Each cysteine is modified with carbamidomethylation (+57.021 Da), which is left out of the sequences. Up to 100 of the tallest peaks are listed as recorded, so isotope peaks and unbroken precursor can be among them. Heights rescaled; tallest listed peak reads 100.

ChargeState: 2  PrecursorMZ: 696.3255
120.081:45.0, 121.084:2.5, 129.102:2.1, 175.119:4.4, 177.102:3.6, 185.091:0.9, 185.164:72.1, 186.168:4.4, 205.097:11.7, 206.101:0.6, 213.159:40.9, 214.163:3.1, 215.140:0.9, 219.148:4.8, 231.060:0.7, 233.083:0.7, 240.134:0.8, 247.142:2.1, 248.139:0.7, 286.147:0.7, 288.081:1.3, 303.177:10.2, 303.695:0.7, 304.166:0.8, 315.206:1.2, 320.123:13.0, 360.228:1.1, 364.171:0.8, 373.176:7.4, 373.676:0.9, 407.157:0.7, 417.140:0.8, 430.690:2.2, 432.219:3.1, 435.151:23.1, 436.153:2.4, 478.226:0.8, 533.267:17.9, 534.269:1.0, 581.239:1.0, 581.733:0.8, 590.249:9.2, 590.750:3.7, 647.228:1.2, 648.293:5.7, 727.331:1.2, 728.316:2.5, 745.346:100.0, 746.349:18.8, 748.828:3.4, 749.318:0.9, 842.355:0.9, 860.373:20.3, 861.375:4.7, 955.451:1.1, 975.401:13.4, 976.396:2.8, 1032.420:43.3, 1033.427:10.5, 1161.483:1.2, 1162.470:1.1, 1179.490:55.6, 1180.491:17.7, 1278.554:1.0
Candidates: {"LVFGDDPDTEQR": "99%"}
Modified residues: none; Formula: C59H90N16O23; Error: -0.0 ppm; Bonds covered: 11 of 11; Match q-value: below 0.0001; Protein's organism: Amycolatopsis mediterranei; Neutral mass: 1390.636 Da; Residues whose order the peaks leave open: none
Peak assignments: 175.119 y1; 303.177 y2; 432.219 y3; 533.267 y4; 648.293 y5; 745.346 y6; 373.176 y6++; 860.373 y7; 430.690 y7++; 975.401 y8; 1032.420 y9; 1179.490 y10; 590.249 y10++; 1278.554 y11; 213.159 b2; 360.228 b3; 286.147 y2-NH3; 727.331 y6-H2O; 728.316 y6-NH3; 364.171 y6-H2O++; 842.355 y7-H2O; 1161.483 y10-H2O; 1162.470 y10-NH3; 581.239 y10-H2O++; 581.733 y10-NH3++; 185.164 a2; 177.102 internal-FG-CO; 205.097 internal-FG; 219.148 internal-VF-CO; 231.060 internal-DD; 247.142 internal-VF; 288.081 internal-GDD; 304.166 internal-VFG; 320.123 internal-FGD; 435.151 internal-FGDD; 120.081 imm(F); 121.084 imm(F) isotope; 186.168 a2 isotope; 206.101 internal-FG isotope; 214.163 b2 isotope; 373.676 y6++ isotope; 436.153 internal-FGDD isotope; 534.269 y4 isotope; 590.750 y10++ isotope; 746.349 y6 isotope; 861.375 y7 isotope; 976.396 y8 isotope; 1033.427 y9 isotope; 1180.491 y10 isotope

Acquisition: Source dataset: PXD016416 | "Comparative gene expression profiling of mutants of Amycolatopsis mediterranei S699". The biological material was derived from Amycolatopsis mediterranei S699. Experimental condition: material: cells. Protease used: trypsin. Spectra from Q Exactive.